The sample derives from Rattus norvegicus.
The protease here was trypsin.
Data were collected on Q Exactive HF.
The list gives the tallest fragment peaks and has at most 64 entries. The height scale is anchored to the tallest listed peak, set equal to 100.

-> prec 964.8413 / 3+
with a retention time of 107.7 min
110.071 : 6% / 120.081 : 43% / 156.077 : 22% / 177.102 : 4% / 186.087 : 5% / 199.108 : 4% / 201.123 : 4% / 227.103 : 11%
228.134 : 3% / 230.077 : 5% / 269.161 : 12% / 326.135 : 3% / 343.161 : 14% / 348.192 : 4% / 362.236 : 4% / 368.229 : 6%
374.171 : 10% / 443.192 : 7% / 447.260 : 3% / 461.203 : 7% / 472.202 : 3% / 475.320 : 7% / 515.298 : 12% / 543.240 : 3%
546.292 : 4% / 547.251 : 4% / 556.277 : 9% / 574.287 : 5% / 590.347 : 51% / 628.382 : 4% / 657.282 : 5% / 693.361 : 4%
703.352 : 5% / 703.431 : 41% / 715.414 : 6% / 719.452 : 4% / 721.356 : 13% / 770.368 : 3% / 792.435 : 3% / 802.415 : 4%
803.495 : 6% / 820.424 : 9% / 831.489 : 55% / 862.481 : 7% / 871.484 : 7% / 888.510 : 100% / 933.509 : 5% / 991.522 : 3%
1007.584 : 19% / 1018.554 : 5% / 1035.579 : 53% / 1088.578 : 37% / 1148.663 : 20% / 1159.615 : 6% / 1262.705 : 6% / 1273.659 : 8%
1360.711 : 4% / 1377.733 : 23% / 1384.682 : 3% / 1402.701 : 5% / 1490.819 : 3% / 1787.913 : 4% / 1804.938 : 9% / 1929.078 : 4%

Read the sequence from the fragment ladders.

The 3+ precursor at m/z 964.8413 corresponds to a neutral mass of 2891.502 Da.

Beginning at water plus a proton (19.018), read the y ions from the C-terminus:
y1 156.077: +137.059 = H
y2 269.161: +113.084 = L/I
y3 368.229: +99.068 = V
y4 515.298: +147.069 = F
y5 628.382: +113.084 = L/I
y6 715.414: +87.032 = S
y7 862.481: +147.067 = F
y8 991.522: +129.041 = E
y9 1088.578: +97.056 = P
y10 1159.615: +71.037 = A
y11 1273.659: +114.044 = N
y12 1402.701: +129.042 = E
What is left from the last y ion to MH+: 1489.81 = a gap, not read here

Series: b; read from: N-terminus; start: a proton (1.007):
b1 362.236: +361.229 = G with the terminal +304.21
b2 475.320: +113.084 = L/I
b3 590.347: +115.027 = D
b4 703.431: +113.084 = L/I
b5 831.489: +128.058 = Q
b6 888.510: +57.021 = G
b7 1035.579: +147.069 = F
b8 1148.663: +113.084 = L/I
b9 1262.705: +114.042 = N
b10 1377.733: +115.028 = D
b11 1490.819: +113.086 = L/I
b ion 1804.938: +314.119 = a gap, perhaps Q + W

With a calculated mass of 2891.503 Da, (+304.21)-GLDLQGFLNDLENAPEFSIFVLH is the matched peptide. Note that the steps do not separate L from I.

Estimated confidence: 99%
Matched peaks:
156.077 y1+ +H
269.161 y2+ +L
368.229 y3+ +V
515.298 y4+ +F
628.382 y5+ +I
715.414 y6+ +S
862.481 y7+ +F
991.522 y8+ +E
1088.578 y9+ +P
1159.615 y10+ +A
1273.659 y11+ +N
1402.701 y12+ +E
362.236 b1+ +(+304.21)-G
475.320 b2+ +L
590.347 b3+ +D
703.431 b4+ +L
831.489 b5+ +Q
888.510 b6+ +G
1035.579 b7+ +F
1148.663 b8+ +L
1262.705 b9+ +N
1377.733 b10+ +D
1490.819 b11+ +L
1804.938 b14+ +ENA
1384.682 y12-H2O+
871.484 b6-NH3+
1018.554 b7-NH3+
1360.711 b10-NH3+
1787.913 b14-NH3+
803.495 a5+
1007.584 a7+
186.087 QG internal
199.108 PE-CO internal
201.123 SI internal
227.103 PE internal
228.134 LN internal
230.077 ND internal
343.161 LND internal
348.192 FSI internal
374.171 PEF internal
447.260 SIFV internal
461.203 PEFS internal
472.202 NDLE internal
574.287 PEFSI internal
721.356 PEFSIF internal
110.071 Imm-H
120.081 Imm-F